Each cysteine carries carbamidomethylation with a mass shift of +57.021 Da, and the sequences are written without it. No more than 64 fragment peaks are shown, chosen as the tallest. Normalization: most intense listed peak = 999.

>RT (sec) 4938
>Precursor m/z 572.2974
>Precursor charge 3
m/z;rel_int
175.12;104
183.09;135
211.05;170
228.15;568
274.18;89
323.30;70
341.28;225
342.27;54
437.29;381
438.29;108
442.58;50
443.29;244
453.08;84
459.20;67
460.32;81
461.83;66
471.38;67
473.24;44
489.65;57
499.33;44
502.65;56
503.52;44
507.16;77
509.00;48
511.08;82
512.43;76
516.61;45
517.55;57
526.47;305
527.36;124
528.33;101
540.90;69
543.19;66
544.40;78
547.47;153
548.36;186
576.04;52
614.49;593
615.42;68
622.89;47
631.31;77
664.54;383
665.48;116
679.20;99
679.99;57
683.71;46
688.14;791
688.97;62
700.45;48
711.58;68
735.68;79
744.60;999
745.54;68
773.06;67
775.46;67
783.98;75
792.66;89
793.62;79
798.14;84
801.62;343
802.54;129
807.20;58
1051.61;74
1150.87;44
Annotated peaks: 175.12: y1; 274.18: y2; 437.29: y3; 664.54: y5; 614.49: y10(2+); 688.14: y11(2+); 744.60: y12(2+); 801.62: y13(2+); 228.15: b2; 341.28: b3; 461.83: b8(2+); 1051.61: b9; 526.47: b9(2+); 576.04: b10(2+); 548.36: y4-NH3; 775.46: y6-H2O; 792.66: y13-H2O(2+); 211.05: b2-NH3; 323.30: b3-H2O; 471.38: b4-NH3; 460.32: a4; 438.29: y3 M+1; 665.48: y5 M+1
Peptide matches:
  INLFDSPLEVQYVR with a sodium ion in place of a proton (+21.982 Da); the site is not settled (0.90)
Precursor neutral mass: 1713.870 Da

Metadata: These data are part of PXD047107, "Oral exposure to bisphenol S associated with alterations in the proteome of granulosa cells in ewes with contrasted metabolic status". The sample analysed here came from Ovis aries. Sample details: strain: Ile-de-France; material: granulosa cells from preovulatory follicles; fraction: gel band 1. Digestion protease: trypsin. The instrument in this experiment was LTQ Orbitrap Velos. Expect fragment mass errors of up to 0.5 m/z.